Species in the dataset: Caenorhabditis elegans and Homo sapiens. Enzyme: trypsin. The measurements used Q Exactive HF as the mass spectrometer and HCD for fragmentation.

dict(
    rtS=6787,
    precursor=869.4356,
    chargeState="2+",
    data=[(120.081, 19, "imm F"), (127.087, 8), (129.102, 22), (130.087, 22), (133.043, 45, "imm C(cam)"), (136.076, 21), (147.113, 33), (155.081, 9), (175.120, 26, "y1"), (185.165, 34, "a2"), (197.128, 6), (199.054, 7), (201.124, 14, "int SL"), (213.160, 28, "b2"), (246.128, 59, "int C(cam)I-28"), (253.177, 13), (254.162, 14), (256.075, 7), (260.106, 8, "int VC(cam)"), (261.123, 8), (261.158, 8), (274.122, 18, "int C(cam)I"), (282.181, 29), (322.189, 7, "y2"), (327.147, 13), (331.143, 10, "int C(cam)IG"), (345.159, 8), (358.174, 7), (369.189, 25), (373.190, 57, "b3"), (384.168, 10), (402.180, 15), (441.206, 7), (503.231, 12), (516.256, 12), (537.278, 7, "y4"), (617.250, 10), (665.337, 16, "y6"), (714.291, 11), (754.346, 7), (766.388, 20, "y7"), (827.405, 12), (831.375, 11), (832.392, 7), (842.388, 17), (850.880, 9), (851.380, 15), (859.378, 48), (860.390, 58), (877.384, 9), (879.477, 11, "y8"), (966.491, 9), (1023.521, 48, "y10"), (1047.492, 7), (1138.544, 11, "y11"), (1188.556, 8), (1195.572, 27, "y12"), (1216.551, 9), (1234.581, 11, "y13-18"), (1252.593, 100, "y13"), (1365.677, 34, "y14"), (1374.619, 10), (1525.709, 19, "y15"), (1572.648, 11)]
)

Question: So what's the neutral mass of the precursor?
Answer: 1736.857 Da [(m/z − 1.00728) × 2].

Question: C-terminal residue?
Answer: Arginine, R.

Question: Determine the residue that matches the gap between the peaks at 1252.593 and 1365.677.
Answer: Between the peaks lies a gap of 113.084, matching leucine or isoleucine (L/I), for which the residue mass is 113.084.

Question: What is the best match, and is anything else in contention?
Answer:
1) LVC(cam)IGGDGSLTGANTFR | 99%

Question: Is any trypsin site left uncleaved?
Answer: No, none.

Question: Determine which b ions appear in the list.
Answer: b2 and b3.

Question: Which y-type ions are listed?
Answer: y1, y2, y4, y6, y7, y8, y10, y11, y12, y13, y14 and y15.